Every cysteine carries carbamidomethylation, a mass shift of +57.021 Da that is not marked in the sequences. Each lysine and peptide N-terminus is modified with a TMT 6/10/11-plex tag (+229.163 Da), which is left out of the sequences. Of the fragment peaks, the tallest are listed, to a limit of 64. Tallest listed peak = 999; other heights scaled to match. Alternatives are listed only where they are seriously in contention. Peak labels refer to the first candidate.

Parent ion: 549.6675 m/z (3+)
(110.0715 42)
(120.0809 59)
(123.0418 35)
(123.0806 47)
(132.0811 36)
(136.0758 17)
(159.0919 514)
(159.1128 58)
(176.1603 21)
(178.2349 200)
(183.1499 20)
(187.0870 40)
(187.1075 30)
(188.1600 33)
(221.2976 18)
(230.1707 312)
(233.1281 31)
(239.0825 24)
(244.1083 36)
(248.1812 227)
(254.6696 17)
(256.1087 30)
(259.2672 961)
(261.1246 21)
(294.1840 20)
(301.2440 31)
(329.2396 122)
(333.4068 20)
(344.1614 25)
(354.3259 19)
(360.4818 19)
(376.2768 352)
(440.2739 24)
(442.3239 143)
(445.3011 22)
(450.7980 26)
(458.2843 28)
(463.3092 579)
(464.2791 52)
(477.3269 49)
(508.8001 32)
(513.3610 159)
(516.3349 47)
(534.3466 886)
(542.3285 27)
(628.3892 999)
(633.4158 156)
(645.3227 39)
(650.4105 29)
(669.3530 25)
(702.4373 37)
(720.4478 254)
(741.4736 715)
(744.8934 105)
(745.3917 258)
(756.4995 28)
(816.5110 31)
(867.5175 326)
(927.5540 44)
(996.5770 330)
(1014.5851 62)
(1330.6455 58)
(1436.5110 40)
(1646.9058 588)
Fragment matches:
m/z 628.39: b4
m/z 534.35: y3
m/z 741.47: b5
m/z 463.31: y2
m/z 159.09: Imm-W
m/z 376.28: y1
m/z 996.58: b7-H2O
m/z 230.17: intact tag
m/z 720.45: y5
m/z 513.36: b3
m/z 633.42: y4
m/z 442.32: b2
m/z 329.24: b1
m/z 1014.59: b7
m/z 159.11: SV-CO internal
m/z 516.33: y3-H2O
m/z 927.55: b6
m/z 702.44: y5-H2O
m/z 301.24: a1
m/z 187.11: SV internal
m/z 445.30: y2-H2O
Match: VLADLWSVASK (0.99)
Mass error: -0.1 ppm
Explained intensity: 61%
Bond coverage: 10 of 10
Protein match: Uncharacterized protein YmfJ (ymfJ, O31768)
Taxon: Bacillus subtilis
Order taken from the database: none

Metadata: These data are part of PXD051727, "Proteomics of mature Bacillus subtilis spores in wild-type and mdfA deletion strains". The specimen is from Bacillus subtilis PY79. Sample conditions: strain: PY79; material: mature spores; extract: high pH reversed-phase peptide fraction; fraction: 7. The peptides result from digestion with trypsin. The experiment used Orbitrap Fusion as its mass spectrometer.